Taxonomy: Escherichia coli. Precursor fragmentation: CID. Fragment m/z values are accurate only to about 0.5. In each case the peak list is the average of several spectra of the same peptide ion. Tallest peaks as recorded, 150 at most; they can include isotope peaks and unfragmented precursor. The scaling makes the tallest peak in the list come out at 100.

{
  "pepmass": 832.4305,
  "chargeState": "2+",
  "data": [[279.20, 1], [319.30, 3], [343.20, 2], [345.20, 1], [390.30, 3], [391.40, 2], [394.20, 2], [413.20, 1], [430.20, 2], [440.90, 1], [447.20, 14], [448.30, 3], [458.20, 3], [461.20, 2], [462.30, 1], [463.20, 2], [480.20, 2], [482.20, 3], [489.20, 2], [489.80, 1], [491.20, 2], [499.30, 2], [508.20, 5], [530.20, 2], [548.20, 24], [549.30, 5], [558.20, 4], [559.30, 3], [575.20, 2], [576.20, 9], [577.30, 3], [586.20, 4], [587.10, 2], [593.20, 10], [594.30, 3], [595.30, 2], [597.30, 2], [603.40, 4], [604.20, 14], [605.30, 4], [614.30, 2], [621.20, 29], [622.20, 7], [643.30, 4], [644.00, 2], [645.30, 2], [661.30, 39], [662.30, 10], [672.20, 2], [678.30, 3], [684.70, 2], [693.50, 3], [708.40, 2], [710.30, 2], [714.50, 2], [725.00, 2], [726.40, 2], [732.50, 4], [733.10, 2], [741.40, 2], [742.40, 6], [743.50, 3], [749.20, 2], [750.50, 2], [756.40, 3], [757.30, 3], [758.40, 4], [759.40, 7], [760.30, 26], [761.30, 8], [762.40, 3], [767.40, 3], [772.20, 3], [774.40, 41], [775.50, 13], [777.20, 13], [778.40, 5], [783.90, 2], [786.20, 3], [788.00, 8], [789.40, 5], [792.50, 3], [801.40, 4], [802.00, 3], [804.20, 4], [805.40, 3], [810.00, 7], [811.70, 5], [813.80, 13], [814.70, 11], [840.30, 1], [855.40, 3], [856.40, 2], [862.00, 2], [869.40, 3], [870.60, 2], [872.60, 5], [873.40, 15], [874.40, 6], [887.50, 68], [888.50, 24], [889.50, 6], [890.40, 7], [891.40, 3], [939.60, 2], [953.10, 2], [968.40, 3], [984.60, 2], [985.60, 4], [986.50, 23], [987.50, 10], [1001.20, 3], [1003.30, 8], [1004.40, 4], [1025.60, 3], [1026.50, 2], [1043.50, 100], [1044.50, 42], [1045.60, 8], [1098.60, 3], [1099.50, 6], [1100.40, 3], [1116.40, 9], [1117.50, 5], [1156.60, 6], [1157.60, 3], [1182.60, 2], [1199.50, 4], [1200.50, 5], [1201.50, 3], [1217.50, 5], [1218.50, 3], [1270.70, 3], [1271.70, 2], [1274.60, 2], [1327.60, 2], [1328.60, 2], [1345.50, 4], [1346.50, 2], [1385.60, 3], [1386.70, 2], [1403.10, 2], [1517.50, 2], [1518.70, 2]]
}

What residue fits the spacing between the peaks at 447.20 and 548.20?
The gap equals 101.00 and corresponds to threonine (T), which has a residue mass of 101.05.

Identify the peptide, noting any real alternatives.
YDDNIGVIILTGAGDK [0.99]

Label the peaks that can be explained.
1043.50 -> y11, 887.50 -> y9, 1044.50 -> y11 isotope, 774.40 -> y8, 661.30 -> y7, 621.20 -> b5, 760.30 -> b7-NH3, 888.50 -> y9 isotope, 548.20 -> y6, 986.50 -> y10, 873.40 -> b8-NH3, 604.20 -> b5-NH3, 447.20 -> y5, 777.20 -> b7, 775.50 -> y8 isotope, 662.30 -> y7 isotope, 593.20 -> a5, 987.50 -> y10 isotope, 1116.40 -> b10, 761.30 -> b7-NH3 isotope, 1003.30 -> b9, 890.40 -> b8, 622.20 -> b5 isotope, 1156.60 -> y12, 1099.50 -> b10-NH3, 874.40 -> b8-NH3 isotope, 1217.50 -> b11, 549.30 -> y6 isotope, 1117.50 -> b10 isotope, 1200.50 -> b11-NH3, 508.20 -> b4, 1004.40 -> b9 isotope, 1199.50 -> b11-H2O, 605.30 -> b5-NH3 isotope, 643.30 -> y7-H2O, 757.30 -> y8-NH3, 891.40 -> b8 isotope, 756.40 -> y8-H2O, 1157.60 -> y12 isotope, 678.30 -> b6, 1218.50 -> b11 isotope, 1100.40 -> b10-NH3 isotope, 448.30 -> y5 isotope, 869.40 -> y9-H2O, 1201.50 -> b11-NH3 isotope, 1270.70 -> y13, 1025.60 -> y11-H2O, 1098.60 -> b10-H2O, 530.20 -> y6-H2O, 749.20 -> a7, 1328.60 -> b13-NH3, 870.60 -> y9-H2O isotope, 1271.70 -> y13 isotope, 1274.60 -> b12